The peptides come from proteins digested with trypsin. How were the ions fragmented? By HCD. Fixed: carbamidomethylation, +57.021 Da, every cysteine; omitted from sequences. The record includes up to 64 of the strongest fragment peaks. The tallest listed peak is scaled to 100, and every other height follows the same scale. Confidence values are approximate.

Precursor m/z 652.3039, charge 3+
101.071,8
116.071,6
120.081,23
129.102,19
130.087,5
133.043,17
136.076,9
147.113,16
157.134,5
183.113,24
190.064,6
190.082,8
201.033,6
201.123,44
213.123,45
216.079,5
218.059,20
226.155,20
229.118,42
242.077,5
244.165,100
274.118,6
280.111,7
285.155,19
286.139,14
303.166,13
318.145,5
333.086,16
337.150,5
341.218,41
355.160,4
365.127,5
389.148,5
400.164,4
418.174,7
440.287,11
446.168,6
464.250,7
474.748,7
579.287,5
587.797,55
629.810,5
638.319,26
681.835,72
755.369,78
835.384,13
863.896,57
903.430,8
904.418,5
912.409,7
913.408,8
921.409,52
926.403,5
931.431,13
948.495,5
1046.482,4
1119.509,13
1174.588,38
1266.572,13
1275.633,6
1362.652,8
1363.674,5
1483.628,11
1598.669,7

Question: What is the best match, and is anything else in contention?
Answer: LDGCFSTPEERAQGYPK, probability 99%

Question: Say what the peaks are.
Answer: 101.071 imm. Q, 120.081 imm. F, 129.102 y(1)-H2O, 130.087 y(1)-NH3, 133.043 imm. C(cam), 136.076 imm. Y, 147.113 y(1), 190.064 internal GC-CO, 201.123 a(2), 218.059 internal GC, 226.155 y(2)-H2O, 229.118 b(2), 244.165 y(2), 286.139 b(3), 318.145 internal GYP, 333.086 internal DGC, 365.127 internal GCF, 418.174 a(4), 446.168 b(4), 464.250 y(4), 474.748 y(8)^2, 579.287 y(10)-NH3^2, 587.797 y(10)^2, 629.810 y(11)-NH3^2, 638.319 y(11)^2, 681.835 y(12)^2, 755.369 y(13)^2, 835.384 y(14)^2, 863.896 y(15)^2, 912.409 y(16)-H2O^2, 921.409 y(16)^2, 948.495 y(8), 1174.588 y(10), 1275.633 y(11), 1362.652 y(12)